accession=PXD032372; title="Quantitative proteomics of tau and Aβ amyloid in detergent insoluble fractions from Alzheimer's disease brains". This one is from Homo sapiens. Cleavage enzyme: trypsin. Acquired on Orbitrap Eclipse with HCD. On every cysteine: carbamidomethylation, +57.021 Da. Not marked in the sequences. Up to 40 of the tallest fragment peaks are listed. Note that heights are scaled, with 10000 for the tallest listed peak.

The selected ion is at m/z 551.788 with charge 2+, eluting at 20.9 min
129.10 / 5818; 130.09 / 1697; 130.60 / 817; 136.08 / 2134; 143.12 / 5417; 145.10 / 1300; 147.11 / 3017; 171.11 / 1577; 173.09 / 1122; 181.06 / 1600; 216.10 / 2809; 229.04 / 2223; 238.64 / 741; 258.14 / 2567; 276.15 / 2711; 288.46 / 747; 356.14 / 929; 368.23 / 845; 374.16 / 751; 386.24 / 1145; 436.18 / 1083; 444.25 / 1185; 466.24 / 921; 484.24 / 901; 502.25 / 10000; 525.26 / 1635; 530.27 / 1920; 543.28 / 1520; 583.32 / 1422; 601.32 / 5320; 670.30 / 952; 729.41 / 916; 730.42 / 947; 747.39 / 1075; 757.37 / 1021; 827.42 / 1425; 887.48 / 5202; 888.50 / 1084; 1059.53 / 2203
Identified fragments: 147.11 is y1, 276.15 is y2, 502.25 is y4, 729.41 is y6, 887.48 is y8, 444.25 is y8^2, 216.10 is b2, 374.16 is b4, 601.32 is b6, 827.42 is b8, 129.10 is y1-18, 130.09 is y1-17, 258.14 is y2-18, 484.24 is b5-18, 583.32 is b6-18, 543.28 is precursor-17^2, 356.14 is internal PEE
Candidate peptides:
1. SQGTKVPEEK (99%)
PTMs: none
Molecular formula: C46H79N13O18
Calculated monoisotopic mass: 1101.5666 Da
Intensity explained: 60%
Bond coverage: 5 of 9
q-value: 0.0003
Protein: Protein kinase C beta type (PRKCB, P05771)
Protein positions: 311-320
Protein's organism: Homo sapiens
Observed mass: 1101.561 Da
Order not shown by the fragments: S1-Q2, G3-T4, K5-V6, P7-E8